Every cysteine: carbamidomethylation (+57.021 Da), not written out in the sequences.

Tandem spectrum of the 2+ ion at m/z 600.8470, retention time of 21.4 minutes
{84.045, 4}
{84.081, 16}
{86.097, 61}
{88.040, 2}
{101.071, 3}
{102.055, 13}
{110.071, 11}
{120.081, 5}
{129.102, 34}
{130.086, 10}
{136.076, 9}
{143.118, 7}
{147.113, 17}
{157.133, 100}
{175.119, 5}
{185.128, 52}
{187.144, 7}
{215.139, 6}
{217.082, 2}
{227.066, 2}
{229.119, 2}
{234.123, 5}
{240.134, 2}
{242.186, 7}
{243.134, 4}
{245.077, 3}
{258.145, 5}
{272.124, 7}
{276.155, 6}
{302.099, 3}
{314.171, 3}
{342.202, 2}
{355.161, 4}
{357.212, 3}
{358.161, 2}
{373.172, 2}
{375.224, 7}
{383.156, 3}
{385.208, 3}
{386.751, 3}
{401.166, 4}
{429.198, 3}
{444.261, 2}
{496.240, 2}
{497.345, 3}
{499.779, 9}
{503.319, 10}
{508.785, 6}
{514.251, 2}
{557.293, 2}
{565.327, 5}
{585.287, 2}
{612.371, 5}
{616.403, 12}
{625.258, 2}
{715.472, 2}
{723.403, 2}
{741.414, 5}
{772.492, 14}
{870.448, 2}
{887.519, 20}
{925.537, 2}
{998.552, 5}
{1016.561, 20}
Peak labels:
y1 +K	147.113
y2 +E	276.155
y3 +V	375.224
y4 +K	503.319
y5 +I	616.403
y6 +V	715.472
y7 +G	772.492
y7(2+)	386.751
y8 +D	887.519
y8(2+)	444.261
y9 +E	1016.561
y9(2+)	508.785
y10(2+) +L	565.327
b2 +AL	185.128
b3 +E	314.171
b4 +D	429.198
b6 +GV	585.287
b9 +IKV	925.537
y1-H2O	129.102
y1-NH3	130.086
y2-H2O	258.145
y3-H2O	357.212
y9-H2O	998.552
y9-H2O(2+)	499.779
a2	157.133
a6	557.293
int. LE-CO	215.139
int. ED-CO	217.082
int. ED-H2O	227.066
int. VE	229.119
int. IK	242.186
int. LE	243.134
int. ED	245.077
int. DGV	272.124
int. EDG	302.099
int. LED	358.161
int. DGVI	385.208
int. EDGV	401.166
E-H2O immonium	84.045
K-NH3 immonium	84.081
L/I immonium	86.097
D immonium	88.040
E immonium	102.055
Leading candidate: ALEDGVIKVEK
ID confidence: 0.99
Mods: none | Bonds covered: 10 of 10 | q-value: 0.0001 | Source protein: Methyl-coenzyme M reductase I subunit beta (mcrB, O27236) | Position in protein: 276-286 | Species: Methanothermobacter thermautotrophicus

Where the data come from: Conditions of this sample: organism: SEM1b microbial consortium (Ruminiclostridium thermocellum, Coprothermobacter proteolyticus, Methanothermobacter thermautotrophicus and others); material: cells from culture; medium: spruce cellulose medium; time: 23 h. Enzyme: trypsin. Fragmentation: HCD; instrument: Q Exactive.